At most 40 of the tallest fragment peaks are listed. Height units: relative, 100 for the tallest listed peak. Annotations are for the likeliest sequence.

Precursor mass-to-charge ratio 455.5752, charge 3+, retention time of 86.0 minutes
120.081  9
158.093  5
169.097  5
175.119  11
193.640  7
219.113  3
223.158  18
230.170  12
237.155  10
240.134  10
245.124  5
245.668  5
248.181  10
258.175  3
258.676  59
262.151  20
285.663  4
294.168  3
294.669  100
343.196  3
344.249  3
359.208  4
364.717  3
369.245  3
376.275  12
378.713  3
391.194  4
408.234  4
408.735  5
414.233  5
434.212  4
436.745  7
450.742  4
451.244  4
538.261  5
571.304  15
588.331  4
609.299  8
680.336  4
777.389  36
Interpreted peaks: 175.119 is y1 +R; 262.151 is y2 +S; 391.194 is y3 +E; 538.261 is y4 +F; 609.299 is y5 +A; 680.336 is y6 +A; 777.389 is y7 +P; 193.640 is b1++ +(+229.16)-R; 237.155 is b2++ +S; 588.331 is b3 +D; 294.669 is b3++; 343.196 is b4++ +P; 378.713 is b5++ +A; 414.233 is b6++ +A; 158.093 is y1-NH3; 245.124 is y2-NH3; 571.304 is b3-NH3; 285.663 is b3-H2O++; 169.097 is int(PA); 219.113 is int(AF); 240.134 is int(PAA); 120.081 is imm. F; 230.170 is tag ion
Suggested sequence: (+229.16)-RSDPAAFESR
Confidence: 99%
Not ruled out: -
Molecular formula: C55[13C]4H94N17[15N]O19
Theoretical neutral mass: 1363.7047 Da
Matched intensity: 66%
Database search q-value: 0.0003
Protein: ATP synthase mitochondrial F1 complex assembly factor 1 (ATPAF1, Q5TC12)
Position in protein: 89-98
Observed mass: 1363.704 Da
Order taken from the database: none

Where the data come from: Sample from Homo sapiens. Conditions of this sample: material: lung tissue; clinical group: never-smoker lung adenocarcinoma without EGFR or ALK alteration; extract: tryptic peptides, high-pH reversed-phase fraction, global proteome; fraction: 18. The digestion used trypsin. Setup: Q Exactive, HCD.